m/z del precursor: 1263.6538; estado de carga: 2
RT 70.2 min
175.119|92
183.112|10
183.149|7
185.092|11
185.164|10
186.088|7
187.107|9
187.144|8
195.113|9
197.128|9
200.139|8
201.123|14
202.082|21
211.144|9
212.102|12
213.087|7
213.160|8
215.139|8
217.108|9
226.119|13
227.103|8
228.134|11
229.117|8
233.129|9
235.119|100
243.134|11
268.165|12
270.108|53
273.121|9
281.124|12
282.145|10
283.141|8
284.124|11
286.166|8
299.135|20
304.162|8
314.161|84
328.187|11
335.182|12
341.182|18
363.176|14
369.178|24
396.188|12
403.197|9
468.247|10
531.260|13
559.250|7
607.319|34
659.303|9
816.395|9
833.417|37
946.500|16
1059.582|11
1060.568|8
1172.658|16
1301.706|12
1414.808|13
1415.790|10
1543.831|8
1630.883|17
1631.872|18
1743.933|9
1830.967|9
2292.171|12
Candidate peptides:
- HPPSNYSLSELELLLPEGFLDR: 99%
Molecular formula: C115H176N28O36
Calculated mass: 2525.2802 Da
Measured neutral mass: 2525.293 Da
Stretches of unproven order: H1-P2, P3-Y6, P16-E17, G18-D21
Matched peaks: 175.119 = y(1), 183.112 = internal SL-H2O, 183.149 = internal LP-CO, 185.092 = internal PS, 195.113 = internal PP, 201.123 = internal SL, 202.082 = internal SN, 211.144 = internal LP, 215.139 = internal EL-CO, 217.108 = b(2)-H2O, 227.103 = internal PE, 229.117 = internal LD, 235.119 = b(2), 243.134 = internal EL, 273.121 = y(2)-NH3, 281.124 = internal PSN-H2O, 282.145 = internal PPS, 284.124 = internal PEG, 299.135 = internal PSN, 314.161 = b(3)-H2O, 396.188 = internal PPSN, 559.250 = internal PPSNY, 607.319 = y(5), 659.303 = internal PEGFLD, 816.395 = y(7)-NH3, 833.417 = y(7), 946.500 = y(8), 1059.582 = y(9), 1172.658 = y(10), 1301.706 = y(11), 1414.808 = y(12), 1543.831 = y(13), 1630.883 = y(14), 1631.872 = y(14) isotope, 1743.933 = y(15), 1830.967 = y(16), 2292.171 = y(20)

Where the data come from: Protein cleavage by trypsin. Ion dissociation was performed by HCD.